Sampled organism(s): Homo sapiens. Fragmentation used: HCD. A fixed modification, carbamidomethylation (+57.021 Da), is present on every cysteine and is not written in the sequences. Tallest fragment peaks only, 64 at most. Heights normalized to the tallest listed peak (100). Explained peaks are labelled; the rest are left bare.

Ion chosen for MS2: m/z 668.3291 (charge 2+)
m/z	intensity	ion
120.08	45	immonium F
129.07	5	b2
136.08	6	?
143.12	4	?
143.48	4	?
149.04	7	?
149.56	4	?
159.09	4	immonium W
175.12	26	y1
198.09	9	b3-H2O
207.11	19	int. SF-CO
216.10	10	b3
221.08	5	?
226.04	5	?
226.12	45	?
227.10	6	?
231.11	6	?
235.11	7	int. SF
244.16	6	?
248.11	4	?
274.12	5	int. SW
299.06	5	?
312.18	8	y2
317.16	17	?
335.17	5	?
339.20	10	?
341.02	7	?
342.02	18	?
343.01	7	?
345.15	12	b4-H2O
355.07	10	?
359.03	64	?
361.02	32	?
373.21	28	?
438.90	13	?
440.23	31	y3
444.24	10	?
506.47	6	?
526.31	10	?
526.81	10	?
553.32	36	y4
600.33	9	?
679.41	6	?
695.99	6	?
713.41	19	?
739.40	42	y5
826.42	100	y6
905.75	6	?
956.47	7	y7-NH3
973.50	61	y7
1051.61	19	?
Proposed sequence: GASFFSWIQHR
Estimated confidence: 99%
Mods: none | Chemical formula: C63H86N18O15 | Theoretical neutral mass: 1334.6520 Da | Mass error: -6.3 ppm | Intensity explained: 50% | Cleavages seen: 9 of 10 | Protein's organism: Homo sapiens | Precursor neutral mass: 1334.644 Da | Residues whose order the peaks leave open: G1-A2